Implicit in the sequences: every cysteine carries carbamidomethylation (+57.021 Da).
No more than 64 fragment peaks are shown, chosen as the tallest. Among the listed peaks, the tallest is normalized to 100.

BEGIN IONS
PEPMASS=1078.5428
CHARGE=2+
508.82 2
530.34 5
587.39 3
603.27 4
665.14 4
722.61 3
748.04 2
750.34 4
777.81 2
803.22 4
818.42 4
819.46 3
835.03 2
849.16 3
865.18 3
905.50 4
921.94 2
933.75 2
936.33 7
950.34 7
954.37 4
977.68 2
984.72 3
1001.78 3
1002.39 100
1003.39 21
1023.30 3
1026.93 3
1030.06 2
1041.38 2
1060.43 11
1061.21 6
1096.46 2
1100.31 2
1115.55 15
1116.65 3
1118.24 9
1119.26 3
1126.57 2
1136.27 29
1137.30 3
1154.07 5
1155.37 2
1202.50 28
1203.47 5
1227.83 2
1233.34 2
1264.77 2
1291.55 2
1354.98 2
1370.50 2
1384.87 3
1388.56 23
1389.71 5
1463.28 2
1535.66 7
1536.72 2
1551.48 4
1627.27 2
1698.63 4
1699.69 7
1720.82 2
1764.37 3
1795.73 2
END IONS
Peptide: IGTSVYFWSLPSCAGNQLR, 99%
Mods: only the fixed ones
Calculated monoisotopic mass: 2155.0521 Da
Precursor error: +8.8 ppm
Intensity explained: 70%
Backbone bonds with an ion: 10 of 18
From protein: Meiotic nuclear division protein 1 homolog (Os09g0280600, Q0J2Y5)
Taxon: Oryza sativa
Measured neutral mass: 2155.071 Da
Stretches of unproven order: I1-V5, C13-A14, N16-R19
Peak annotations:
530.34: y4
587.39: y5
603.27: b6-H2O
750.34: b7-H2O
818.42: y7
905.50: y8
936.33: b8-H2O
954.37: b8
1002.39: y9
1003.39: y9 M+1
1023.30: b9-H2O
1041.38: b9
1115.55: y10
1116.65: y10 M+1
1126.57: a10
1136.27: b10-H2O
1137.30: b10-H2O M+1
1202.50: y11
1203.47: y11 M+1
1388.56: y12
1389.71: y12 M+1
1535.66: y13
1536.72: y13 M+1
1698.63: y14

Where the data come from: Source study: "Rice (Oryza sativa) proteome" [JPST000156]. The sample was taken from Oryza sativa. Sample conditions: material: undifferentiated cultured cells; extract: tryptic digest; fraction: IEF fraction 5. enzyme=trypsin. The instrument was LTQ Orbitrap. Low-resolution MS/MS; allow 0.5 m/z on fragment masses.